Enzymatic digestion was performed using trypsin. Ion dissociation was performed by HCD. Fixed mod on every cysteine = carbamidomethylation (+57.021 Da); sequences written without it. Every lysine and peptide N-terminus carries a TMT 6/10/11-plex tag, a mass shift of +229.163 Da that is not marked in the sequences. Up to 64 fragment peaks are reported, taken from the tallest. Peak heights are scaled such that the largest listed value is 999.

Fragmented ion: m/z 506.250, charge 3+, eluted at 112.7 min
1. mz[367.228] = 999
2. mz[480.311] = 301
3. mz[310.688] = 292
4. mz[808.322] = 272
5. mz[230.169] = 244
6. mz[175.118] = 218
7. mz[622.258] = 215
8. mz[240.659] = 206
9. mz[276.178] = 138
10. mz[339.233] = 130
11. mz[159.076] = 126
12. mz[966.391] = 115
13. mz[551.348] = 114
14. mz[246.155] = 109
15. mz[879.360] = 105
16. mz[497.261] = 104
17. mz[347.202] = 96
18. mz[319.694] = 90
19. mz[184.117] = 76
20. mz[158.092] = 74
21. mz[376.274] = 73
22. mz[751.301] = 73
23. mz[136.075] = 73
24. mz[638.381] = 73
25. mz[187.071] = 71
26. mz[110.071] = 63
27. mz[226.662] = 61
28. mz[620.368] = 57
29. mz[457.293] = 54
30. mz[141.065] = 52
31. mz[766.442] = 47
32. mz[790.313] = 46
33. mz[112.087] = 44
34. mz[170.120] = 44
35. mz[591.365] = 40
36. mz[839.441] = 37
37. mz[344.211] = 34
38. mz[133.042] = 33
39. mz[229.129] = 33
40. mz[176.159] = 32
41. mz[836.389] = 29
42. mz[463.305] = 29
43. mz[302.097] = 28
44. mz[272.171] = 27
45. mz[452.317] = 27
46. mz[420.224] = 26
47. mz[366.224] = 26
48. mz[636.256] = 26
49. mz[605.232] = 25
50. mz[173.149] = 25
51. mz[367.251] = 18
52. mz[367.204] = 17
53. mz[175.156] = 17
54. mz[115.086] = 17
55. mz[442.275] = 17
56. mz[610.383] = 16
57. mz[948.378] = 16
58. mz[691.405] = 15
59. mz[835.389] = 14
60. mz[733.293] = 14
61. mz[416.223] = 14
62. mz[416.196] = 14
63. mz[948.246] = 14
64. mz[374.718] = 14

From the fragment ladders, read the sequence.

Charge 3+ and m/z 506.250 put the neutral mass of the precursor at 1515.728 Da.

y ions in order from the C-terminus, measured from water plus a proton (19.018):
y1 175.118: +156.100 = R
y2 246.155: +71.037 = A
y3 347.202: +101.047 = T
y5 622.258: +275.056 = a gap consistent with C(+57.02) + D
y6 751.301: +129.043 = E
y7 808.322: +57.021 = G
y8 879.360: +71.038 = A
y9 966.391: +87.031 = S
Mass difference, last y ion to MH+: 550.34 = a gap of unknown composition

b ions read from the N-terminal end; the starting point is a proton (1.007):
b1 367.228: +366.221 = H with the terminal +229.16
b2 480.311: +113.083 = L/I
b3 551.348: +71.037 = A
b4 638.381: +87.033 = S
b? 766.442: +128.061 = a gap consistent with Q, or A + G

Partial sequence: HLASAGE<275.056>TAR. L is written for L/I.

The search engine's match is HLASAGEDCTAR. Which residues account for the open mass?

Gap 275.056 -> DC(cam) (275.058)
The peptide's calculated mass is 1515.730 Da.

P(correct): 0.99
Peak labels: 110.071 imm H, 112.087 imm R-NH3, 133.042 imm C(cam), 141.065 internal-AS-H2O, 158.092 y1-NH3, 159.076 internal-AS, 175.118 y1, 184.117 b1(2+), 187.071 internal-GE, 229.129 y2-NH3, 230.169 tag ion, 240.659 b2(2+), 246.155 y2, 276.178 b3(2+), 302.097 internal-GED, 310.688 b4-H2O(2+), 319.694 b4(2+), 339.233 a1, 347.202 y3, 367.228 b1, 374.718 b6-H2O(2+), 452.317 a2, 480.311 b2, 551.348 b3, 605.232 y5-NH3, 610.383 a4, 620.368 b4-H2O, 622.258 y5, 638.381 b4, 691.405 b5-H2O, 733.293 y6-H2O, 751.301 y6, 766.442 b6, 790.313 y7-H2O, 808.322 y7, 879.360 y8, 948.378 y9-H2O, 966.391 y9